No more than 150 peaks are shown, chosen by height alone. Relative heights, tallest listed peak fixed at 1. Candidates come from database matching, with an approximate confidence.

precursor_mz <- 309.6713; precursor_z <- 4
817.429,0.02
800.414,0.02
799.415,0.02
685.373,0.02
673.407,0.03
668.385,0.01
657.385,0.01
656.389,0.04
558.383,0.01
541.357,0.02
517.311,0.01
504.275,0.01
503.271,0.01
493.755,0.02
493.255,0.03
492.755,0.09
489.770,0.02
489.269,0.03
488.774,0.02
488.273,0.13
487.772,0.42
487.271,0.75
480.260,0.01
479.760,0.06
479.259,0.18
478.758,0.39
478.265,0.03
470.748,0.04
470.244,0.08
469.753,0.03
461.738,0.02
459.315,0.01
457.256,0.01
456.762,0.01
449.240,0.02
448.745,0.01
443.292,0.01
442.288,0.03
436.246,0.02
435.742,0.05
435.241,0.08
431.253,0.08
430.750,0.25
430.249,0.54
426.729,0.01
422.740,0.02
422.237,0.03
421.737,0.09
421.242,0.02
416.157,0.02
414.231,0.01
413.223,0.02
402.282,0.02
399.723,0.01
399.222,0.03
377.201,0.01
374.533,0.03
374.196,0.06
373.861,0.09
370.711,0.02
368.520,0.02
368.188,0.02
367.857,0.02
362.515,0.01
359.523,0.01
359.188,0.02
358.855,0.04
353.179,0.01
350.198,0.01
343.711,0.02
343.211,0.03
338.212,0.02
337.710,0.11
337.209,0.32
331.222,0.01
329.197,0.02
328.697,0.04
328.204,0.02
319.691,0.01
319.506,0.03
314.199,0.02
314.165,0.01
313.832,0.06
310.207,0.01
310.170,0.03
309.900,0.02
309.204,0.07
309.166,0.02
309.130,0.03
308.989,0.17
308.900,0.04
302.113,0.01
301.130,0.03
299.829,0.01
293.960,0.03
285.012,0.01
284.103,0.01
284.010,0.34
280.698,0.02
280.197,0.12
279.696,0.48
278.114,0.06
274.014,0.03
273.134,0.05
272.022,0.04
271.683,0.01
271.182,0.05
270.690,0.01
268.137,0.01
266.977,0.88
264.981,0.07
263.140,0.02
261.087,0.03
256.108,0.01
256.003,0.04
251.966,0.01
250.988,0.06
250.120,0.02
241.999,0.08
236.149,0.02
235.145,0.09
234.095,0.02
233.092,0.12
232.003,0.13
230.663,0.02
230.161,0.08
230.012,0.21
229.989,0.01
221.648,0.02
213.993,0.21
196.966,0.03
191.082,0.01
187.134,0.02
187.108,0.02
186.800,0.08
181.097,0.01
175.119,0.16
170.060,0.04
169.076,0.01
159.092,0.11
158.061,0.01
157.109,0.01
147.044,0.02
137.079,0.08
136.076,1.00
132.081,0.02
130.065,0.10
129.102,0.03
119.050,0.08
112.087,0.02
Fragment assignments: 175.119 is y1 +R, 331.222 is y2 +R, 459.315 is y3 +K, 230.161 is y3²⁺, 558.383 is y4 +V, 279.696 is y4²⁺, 186.800 is y4³⁺, 673.407 is y5 +D, 337.209 is y5²⁺, 430.249 is y6²⁺ +W, 487.271 is y7²⁺ +N, 263.140 is b2 +VY, 157.109 is y1-H2O, 442.288 is y3-NH3, 221.648 is y3-NH3²⁺, 541.357 is y4-NH3, 271.182 is y4-NH3²⁺, 656.389 is y5-NH3, 328.204 is y5-H2O²⁺, 328.697 is y5-NH3²⁺, 421.242 is y6-H2O²⁺, 421.737 is y6-NH3²⁺, 478.265 is y7-H2O²⁺, 478.758 is y7-NH3²⁺, 235.145 is a2, 250.120 is internal YN-CO, 273.134 is internal NW-CO, 278.114 is internal YN, 301.130 is internal NW, 302.113 is internal WD, 416.157 is internal NWD, 112.087 is immonium R-NH3, 136.076 is immonium Y, 159.092 is immonium W, 137.079 is immonium Y M+1, 187.134 is y4³⁺ M+1, 230.663 is y3²⁺ M+1, 236.149 is a2 M+1, 271.683 is y4-NH3²⁺ M+1, 280.197 is y4²⁺ M+1, 280.698 is y4²⁺ M+2, 329.197 is y5-NH3²⁺ M+1, 337.710 is y5²⁺ M+1, 338.212 is y5²⁺ M+2, 422.237 is y6-NH3²⁺ M+1, 422.740 is y6-NH3²⁺ M+2, 430.750 is y6²⁺ M+1, 431.253 is y6²⁺ M+2, 443.292 is y3-NH3 M+1, 479.259 is y7-NH3²⁺ M+1, 479.760 is y7-NH3²⁺ M+2, 480.260 is y7-NH3²⁺ M+3, 487.772 is y7²⁺ M+1, 488.273 is y7²⁺ M+2, 488.774 is y7²⁺ M+3
Leading candidate: VYNWDVKRR, near certain, 99%
Modifications: none
Molecular formula: C56H86N18O14
Precursor mass error: -0.8 ppm
Intensity explained: 59%
From protein: Prefoldin subunit 3 (VBP1, P61758)
Protein's organism: Homo sapiens
Precursor neutral mass: 1234.656 Da
Order not fixed by the main ion series: V1-Y2

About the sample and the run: Sampled organism(s): Homo sapiens. The proteins were cleaved with trypsin. Acquired with HCD fragmentation.